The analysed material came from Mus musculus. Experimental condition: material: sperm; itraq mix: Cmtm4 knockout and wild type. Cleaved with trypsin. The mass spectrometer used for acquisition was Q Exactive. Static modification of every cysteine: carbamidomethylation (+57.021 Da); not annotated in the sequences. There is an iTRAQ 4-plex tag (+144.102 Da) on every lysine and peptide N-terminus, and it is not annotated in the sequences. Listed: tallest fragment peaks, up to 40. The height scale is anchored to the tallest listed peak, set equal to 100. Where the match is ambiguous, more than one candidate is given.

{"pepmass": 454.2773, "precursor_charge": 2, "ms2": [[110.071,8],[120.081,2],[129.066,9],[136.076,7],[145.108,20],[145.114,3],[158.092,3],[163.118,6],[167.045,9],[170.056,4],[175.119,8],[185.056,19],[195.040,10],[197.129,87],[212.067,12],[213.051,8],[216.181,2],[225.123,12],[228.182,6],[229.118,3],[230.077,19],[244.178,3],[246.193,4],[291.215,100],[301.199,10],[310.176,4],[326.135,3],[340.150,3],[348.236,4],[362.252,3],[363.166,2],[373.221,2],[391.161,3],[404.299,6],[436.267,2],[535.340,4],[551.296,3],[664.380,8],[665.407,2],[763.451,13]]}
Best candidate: VLVYGGR
Confidence: favoured
Neutral mass: 906.540 Da
Matched peaks: 136.076 -> immonium Y; 145.108 -> cleaved tag; 158.092 -> y1-NH3; 175.119 -> y1; 216.181 -> a1; 244.178 -> b1; 551.296 -> y5; 664.380 -> y6